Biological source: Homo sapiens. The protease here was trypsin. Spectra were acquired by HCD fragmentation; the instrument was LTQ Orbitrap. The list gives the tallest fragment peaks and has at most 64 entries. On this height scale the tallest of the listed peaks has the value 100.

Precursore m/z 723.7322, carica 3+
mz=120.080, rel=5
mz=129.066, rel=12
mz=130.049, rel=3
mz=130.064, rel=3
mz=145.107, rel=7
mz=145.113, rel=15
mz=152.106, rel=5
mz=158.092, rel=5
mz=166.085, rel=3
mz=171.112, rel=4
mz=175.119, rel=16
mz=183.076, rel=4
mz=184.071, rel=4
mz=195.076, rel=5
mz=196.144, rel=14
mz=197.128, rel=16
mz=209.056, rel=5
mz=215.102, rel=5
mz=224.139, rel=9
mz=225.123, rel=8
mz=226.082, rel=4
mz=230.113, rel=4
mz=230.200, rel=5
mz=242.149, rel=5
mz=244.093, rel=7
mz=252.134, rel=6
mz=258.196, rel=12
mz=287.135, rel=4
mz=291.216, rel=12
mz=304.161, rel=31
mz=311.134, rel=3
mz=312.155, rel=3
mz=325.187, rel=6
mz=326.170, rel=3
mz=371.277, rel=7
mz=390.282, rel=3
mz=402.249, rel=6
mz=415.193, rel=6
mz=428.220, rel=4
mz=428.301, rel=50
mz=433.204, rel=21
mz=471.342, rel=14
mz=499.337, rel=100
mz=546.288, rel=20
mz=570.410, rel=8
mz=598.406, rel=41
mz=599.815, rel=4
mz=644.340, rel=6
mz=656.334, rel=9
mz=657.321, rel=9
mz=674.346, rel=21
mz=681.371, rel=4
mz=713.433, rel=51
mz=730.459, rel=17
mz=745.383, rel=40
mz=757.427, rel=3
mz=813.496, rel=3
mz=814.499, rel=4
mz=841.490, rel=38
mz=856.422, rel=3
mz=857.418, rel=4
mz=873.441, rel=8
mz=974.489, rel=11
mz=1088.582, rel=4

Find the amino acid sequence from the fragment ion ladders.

In neutral form, the 3+ precursor at m/z 723.7322 has a mass of 2168.175 Da.

y-ion series, C-terminus onward, starting at 19.018 (water plus a proton):
y1 175.119: +156.101 = R
y2 304.161: +129.042 = E
y3 433.204: +129.043 = E
y4 546.288: +113.084 = L/I
y5 674.346: +128.058 = Q
y6 745.383: +71.037 = A
y7 873.441: +128.058 = Q
y8 974.489: +101.048 = T
How far from the last y ion to MH+? 1194.69 = unidentified residues

b ladder as read from the N-terminus, with a proton (1.007) as the base:
b1 258.196: +257.189 = L/I with the terminal +144.10
b2 371.277: +113.081 = L/I
b3 428.301: +57.024 = G
b4 499.337: +71.036 = A
b5 598.406: +99.069 = V
b6 713.433: +115.027 = D
b7 841.490: +128.057 = Q

Between the cleavages of b 841.490 and y 974.489, by the precursor mass: 354.21 = unidentified residues

The steps fix [iTRAQ4plex]-LLGAVDQ[354.21 Da]TQAQLEER, where a mass stands for residues that they leave open. Any L could be I.

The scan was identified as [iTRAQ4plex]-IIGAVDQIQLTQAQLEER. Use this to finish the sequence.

354.21: IQL, 354.227 by calculation
Peptide mass: 2168.192 Da (calculated).

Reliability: fairly high
Fragment annotation:
| m/z | ion |
|---|---|
| 129.066 | internal GA |
| 158.092 | y1-NH3 |
| 171.112 | internal IG |
| 175.119 | y1 |
| 215.102 | internal VD |
| 230.113 | internal TQ |
| 230.200 | a1 |
| 242.149 | internal QI |
| 244.093 | internal DQ |
| 258.196 | b1 |
| 287.135 | y2-NH3 |
| 304.161 | y2 |
| 371.277 | b2 |
| 415.193 | y3-H2O |
| 428.220 | y7-H2O++ |
| 428.301 | b3 |
| 433.204 | y3 |
| 471.342 | a4 |
| 499.337 | b4 |
| 546.288 | y4 |
| 570.410 | a5 |
| 598.406 | b5 |
| 656.334 | y5-H2O |
| 657.321 | y5-NH3 |
| 674.346 | y5 |
| 713.433 | b6 |
| 745.383 | y6 |
| 813.496 | a7 |
| 841.490 | b7 |
| 856.422 | y7-NH3 |
| 873.441 | y7 |
| 974.489 | y8 |